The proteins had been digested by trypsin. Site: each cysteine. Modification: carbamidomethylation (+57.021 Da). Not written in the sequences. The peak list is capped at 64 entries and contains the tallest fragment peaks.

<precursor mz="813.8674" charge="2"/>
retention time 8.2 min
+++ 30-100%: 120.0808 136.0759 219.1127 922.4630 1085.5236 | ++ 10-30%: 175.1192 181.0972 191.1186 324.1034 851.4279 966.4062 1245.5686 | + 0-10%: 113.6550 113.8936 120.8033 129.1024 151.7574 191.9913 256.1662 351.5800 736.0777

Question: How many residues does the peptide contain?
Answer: Length: 13 residues.

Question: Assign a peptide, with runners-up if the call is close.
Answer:
* AFYCYASAEFLER, probability 99%

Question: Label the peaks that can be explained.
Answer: {"y1": 175.1192, "y7": 851.4279, "y8": 922.4630, "y9": 1085.5236, "y10": 1245.5686, "b2": 219.1127, "a2": 191.1186, "internal YC": 324.1034, "Imm-F": 120.0808, "Imm-Y": 136.0759}

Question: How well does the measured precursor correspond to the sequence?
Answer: +1.1 ppm, based on a calculated m/z of 813.8665.

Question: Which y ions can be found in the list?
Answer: y1, y7, y8, y9 and y10.

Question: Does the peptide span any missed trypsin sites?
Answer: No missed cleavages.